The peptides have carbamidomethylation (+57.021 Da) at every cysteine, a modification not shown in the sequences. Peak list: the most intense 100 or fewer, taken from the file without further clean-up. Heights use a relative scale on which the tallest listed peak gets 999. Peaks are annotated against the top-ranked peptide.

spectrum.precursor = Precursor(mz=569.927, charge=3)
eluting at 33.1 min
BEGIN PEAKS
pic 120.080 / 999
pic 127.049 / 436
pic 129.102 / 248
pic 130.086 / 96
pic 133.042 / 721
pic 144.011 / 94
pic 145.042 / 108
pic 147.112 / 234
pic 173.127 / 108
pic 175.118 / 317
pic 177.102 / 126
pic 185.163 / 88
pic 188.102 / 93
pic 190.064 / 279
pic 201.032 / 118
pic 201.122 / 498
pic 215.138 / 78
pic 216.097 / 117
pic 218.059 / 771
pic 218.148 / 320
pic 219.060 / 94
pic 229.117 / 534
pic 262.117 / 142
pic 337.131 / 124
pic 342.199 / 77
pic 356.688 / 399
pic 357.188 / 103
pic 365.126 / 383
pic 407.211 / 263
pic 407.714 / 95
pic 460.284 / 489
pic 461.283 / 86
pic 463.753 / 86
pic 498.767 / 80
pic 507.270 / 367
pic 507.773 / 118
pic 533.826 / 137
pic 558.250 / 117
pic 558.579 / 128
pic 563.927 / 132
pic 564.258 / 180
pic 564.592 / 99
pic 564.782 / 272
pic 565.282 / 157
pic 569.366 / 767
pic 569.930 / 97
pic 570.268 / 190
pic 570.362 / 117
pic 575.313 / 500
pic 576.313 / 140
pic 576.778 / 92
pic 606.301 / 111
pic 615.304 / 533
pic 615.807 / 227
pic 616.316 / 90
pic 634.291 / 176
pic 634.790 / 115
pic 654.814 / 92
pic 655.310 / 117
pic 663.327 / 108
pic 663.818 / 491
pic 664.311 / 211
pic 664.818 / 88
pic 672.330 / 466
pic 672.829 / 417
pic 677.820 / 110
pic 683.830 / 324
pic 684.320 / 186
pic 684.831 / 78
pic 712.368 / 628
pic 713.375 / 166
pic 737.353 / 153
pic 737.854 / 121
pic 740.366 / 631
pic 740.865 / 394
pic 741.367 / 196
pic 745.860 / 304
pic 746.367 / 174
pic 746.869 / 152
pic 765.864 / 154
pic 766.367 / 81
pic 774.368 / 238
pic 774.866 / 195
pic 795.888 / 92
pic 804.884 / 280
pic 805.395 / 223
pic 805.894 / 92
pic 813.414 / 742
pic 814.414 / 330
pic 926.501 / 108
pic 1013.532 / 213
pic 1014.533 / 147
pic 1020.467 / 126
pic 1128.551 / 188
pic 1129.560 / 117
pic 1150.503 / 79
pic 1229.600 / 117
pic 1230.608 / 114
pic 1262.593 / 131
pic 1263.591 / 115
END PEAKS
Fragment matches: 120.080 imm F, 133.042 a1, 173.127 internal-SL-CO, 175.118 y1, 188.102 internal-NT-CO, 190.064 a2, 201.122 internal-SL, 215.138 internal-LT, 216.097 internal-NT, 218.059 b2, 219.060 b2 iso1, 262.117 internal-FN, 337.131 a3, 356.688 y6++, 357.188 y6++ iso1, 365.126 b3, 407.211 y7++, 407.714 y7++ iso1, 460.284 y4, 463.753 y8++, 507.270 y9++, 507.773 y9++ iso1, 563.927 parent-H2O+++, 564.258 parent-H2O+++ iso1, 564.592 parent-H2O+++ iso2, 564.782 y10++, 565.282 y10++ iso1, 569.930 parent+++, 570.268 parent+++ iso1, 575.313 y5, 576.313 y5 iso1, 606.301 y11-H2O++, 615.304 y11++, 615.807 y11++ iso1, 663.327 y12-H2O++, 663.818 y12-NH3++, 672.330 y12++, 672.829 y12++ iso1, 712.368 y6, 713.375 y6 iso1, 737.353 y13-NH3++, 737.854 y13-NH3++ iso1, 745.860 y13++, 746.367 y13++ iso1, 746.869 y13++ iso2, 765.864 y14-NH3++, 766.367 y14-NH3++ iso1, 774.368 y14++, 774.866 y14++ iso1, 813.414 y7, 814.414 y7 iso1, 926.501 y8, 1013.532 y9, 1014.533 y9 iso1, 1128.551 y10, 1129.560 y10 iso1, 1229.600 y11, 1230.608 y11 iso1
Peptide call: CGFNTDSLTHDSVVR
Confidence: 0.90
Mods: only the fixed ones
Calculated mass: 1706.7682 Da
Matched intensity: 66%
Protein's organism: Caenorhabditis elegans
Order taken from the database: S12-V14

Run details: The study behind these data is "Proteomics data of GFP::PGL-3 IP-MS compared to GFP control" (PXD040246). Sample from Caenorhabditis elegans. Recorded for this sample: material: embryos; treatment: heat stress (26 °C); extract: GFP-Trap immunoprecipitation. The proteins had been digested by trypsin. Spectra were recorded on Orbitrap Exploris 480 using HCD fragmentation.